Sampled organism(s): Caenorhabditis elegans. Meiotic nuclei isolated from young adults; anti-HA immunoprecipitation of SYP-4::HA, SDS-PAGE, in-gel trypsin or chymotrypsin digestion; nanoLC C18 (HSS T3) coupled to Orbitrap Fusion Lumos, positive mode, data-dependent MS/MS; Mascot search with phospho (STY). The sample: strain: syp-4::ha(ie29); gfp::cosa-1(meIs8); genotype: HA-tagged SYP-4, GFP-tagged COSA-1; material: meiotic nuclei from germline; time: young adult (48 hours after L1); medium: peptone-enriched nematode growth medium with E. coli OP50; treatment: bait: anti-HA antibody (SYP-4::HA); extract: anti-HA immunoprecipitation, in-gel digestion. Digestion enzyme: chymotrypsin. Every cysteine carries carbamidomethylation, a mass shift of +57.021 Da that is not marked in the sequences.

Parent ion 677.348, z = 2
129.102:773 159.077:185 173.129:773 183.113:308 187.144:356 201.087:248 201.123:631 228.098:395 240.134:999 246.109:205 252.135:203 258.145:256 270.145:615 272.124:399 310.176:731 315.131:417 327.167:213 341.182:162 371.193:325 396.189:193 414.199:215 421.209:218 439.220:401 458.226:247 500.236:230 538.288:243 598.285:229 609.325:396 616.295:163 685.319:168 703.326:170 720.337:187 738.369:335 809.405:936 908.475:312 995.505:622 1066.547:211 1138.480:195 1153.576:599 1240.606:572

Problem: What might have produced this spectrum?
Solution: ISSASVAEAVEKY
ID confidence: very high, 99%

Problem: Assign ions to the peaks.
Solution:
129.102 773 n/a
159.077 185 int SA
173.129 773 a2
183.113 308 b2-H2O
187.144 356 n/a
201.087 248 int AE
201.123 631 b2
228.098 395 int SSA-H2O
240.134 999 int EK-H2O
246.109 205 int SSA
252.135 203 n/a
258.145 256 int EK
270.145 615 b3-H2O
272.124 399 int AEA
310.176 731 y2
315.131 417 n/a
327.167 213 n/a
341.182 162 b4-H2O
371.193 325 int VAEA
396.189 193 n/a
414.199 215 n/a
421.209 218 y3-H2O
439.220 401 y3
458.226 247 n/a
500.236 230 n/a
538.288 243 y4
598.285 229 n/a
609.325 396 y5
616.295 163 n/a
685.319 168 n/a
703.326 170 n/a
720.337 187 n/a
738.369 335 y6
809.405 936 y7
908.475 312 y8
995.505 622 y9
1066.547 211 y10
1138.480 195 n/a
1153.576 599 y11
1240.606 572 y12

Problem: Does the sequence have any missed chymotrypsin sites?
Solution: None.

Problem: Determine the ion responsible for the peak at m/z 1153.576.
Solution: m/z 1153.576 is y11: the last 11 residues (SASVAEAVEKY), charge 1+.

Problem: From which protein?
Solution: Lipoyl synthase, mitochondrial (lias-1, Q21452), residues 31 to 43.

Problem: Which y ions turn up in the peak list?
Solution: y2, y3, y4, y5, y6, y7, y8, y9, y10, y11 and y12.